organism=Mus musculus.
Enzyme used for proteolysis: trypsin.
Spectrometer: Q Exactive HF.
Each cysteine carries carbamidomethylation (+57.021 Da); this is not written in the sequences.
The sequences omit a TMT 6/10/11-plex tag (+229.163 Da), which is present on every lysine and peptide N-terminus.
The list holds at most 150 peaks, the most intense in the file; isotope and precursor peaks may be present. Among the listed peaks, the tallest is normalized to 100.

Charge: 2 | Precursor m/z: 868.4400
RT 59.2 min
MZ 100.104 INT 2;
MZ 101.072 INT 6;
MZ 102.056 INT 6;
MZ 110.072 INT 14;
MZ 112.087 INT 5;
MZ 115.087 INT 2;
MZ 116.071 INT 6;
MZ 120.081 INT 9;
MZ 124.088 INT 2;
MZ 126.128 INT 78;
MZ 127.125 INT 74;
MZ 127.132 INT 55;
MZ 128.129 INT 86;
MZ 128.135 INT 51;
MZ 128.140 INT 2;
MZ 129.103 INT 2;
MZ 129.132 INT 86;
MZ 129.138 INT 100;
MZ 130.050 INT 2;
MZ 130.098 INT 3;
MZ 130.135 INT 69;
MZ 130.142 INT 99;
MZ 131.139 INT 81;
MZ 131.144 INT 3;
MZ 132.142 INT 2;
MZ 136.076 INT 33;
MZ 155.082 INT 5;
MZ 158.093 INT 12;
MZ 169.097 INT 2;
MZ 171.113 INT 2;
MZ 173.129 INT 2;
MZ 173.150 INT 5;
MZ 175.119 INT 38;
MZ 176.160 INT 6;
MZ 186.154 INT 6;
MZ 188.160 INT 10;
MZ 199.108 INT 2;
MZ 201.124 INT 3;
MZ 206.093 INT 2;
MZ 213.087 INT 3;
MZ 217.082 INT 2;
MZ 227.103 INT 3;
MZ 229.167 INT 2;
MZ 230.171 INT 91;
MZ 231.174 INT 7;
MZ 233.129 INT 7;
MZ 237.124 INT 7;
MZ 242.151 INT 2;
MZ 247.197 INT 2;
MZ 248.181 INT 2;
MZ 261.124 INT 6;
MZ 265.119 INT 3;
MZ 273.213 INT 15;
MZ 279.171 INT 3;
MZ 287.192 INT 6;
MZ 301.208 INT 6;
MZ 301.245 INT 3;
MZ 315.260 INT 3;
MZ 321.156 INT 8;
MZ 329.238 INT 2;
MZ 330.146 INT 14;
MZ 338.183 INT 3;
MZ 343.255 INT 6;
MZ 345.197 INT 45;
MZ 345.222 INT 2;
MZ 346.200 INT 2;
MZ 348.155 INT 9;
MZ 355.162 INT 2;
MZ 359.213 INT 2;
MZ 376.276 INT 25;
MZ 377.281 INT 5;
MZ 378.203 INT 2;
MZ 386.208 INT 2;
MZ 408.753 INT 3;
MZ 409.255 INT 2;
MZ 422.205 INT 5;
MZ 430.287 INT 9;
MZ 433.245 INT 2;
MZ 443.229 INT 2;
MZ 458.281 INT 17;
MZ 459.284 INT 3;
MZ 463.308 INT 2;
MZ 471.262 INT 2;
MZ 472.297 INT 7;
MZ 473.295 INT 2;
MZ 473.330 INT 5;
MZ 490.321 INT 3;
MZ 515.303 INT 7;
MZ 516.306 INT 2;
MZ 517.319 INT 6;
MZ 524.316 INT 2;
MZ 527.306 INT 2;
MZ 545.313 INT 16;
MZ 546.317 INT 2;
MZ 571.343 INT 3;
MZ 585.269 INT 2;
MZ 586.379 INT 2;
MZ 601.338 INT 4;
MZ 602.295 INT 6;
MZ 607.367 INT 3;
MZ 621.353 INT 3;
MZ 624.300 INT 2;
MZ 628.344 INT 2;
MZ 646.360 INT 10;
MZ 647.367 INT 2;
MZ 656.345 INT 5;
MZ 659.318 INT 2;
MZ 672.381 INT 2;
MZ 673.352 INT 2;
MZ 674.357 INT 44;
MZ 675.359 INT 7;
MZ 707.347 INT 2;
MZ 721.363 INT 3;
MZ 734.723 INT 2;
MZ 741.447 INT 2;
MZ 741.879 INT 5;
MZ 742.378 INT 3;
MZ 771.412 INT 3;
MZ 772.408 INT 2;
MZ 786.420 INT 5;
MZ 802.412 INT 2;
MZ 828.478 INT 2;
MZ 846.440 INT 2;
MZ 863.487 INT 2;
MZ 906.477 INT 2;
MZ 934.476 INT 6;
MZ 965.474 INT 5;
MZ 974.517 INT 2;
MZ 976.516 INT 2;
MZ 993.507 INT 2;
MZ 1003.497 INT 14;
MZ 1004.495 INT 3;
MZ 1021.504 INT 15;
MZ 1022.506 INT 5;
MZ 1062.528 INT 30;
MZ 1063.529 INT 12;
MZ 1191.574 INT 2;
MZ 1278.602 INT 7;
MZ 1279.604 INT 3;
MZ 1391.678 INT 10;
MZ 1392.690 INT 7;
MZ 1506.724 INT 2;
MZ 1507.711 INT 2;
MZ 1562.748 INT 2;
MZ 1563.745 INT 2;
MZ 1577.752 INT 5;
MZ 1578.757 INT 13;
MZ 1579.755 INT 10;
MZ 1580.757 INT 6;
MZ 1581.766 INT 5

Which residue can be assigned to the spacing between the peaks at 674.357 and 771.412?
The spacing of 97.055 matches proline (P), whose residue mass is 97.053.

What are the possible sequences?
DLSEPYSIYTYR - 90%

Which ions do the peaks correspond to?
imm E: 102.056
imm R-NH3: 112.087
tag reporter: 126.128
tag reporter: 127.125
tag reporter: 127.132
tag reporter: 128.129
tag reporter: 128.135
tag reporter: 128.140
tag reporter: 129.132
tag reporter: 129.138
tag reporter: 130.135
tag reporter: 130.142
tag reporter: 131.139
tag reporter: 131.144
tag reporter isotope: 132.142
imm Y: 136.076
y1-NH3: 158.093
int. LS-CO: 173.129
y1: 175.119
int. EP-CO: 199.108
int. LS: 201.124
int. SE: 217.082
int. EP: 227.103
cleaved tag: 230.171
cleaved tag isotope: 231.174
int. PY-CO: 233.129
int. YT-CO: 237.124
int. PY: 261.124
int. YT: 265.119
y2-NH3: 321.156
int. PYS-H2O: 330.146
y2: 338.183
b1: 345.197
b1 isotope: 346.200
int. PYS: 348.155
int. IYT: 378.203
y3-NH3: 422.205
a2: 430.287
b2: 458.281
b2 isotope: 459.284
a3: 517.319
b3-H2O: 527.306
b3: 545.313
b3 isotope: 546.317
y4-NH3: 585.269
y4: 602.295
int. PYSIY: 624.300
a4: 646.360
a4 isotope: 647.367
b4-H2O: 656.345
b4: 674.357
b4 isotope: 675.359
b5: 771.412
y6: 802.412
a6: 906.477
b6: 934.476
y7: 965.474
a7: 993.507
b7-H2O: 1003.497
b7-H2O isotope: 1004.495
b7: 1021.504
b7 isotope: 1022.506
y8: 1062.528
y8 isotope: 1063.529
y9: 1191.574
y10: 1278.602
y10 isotope: 1279.604
y11: 1391.678
y11 isotope: 1392.690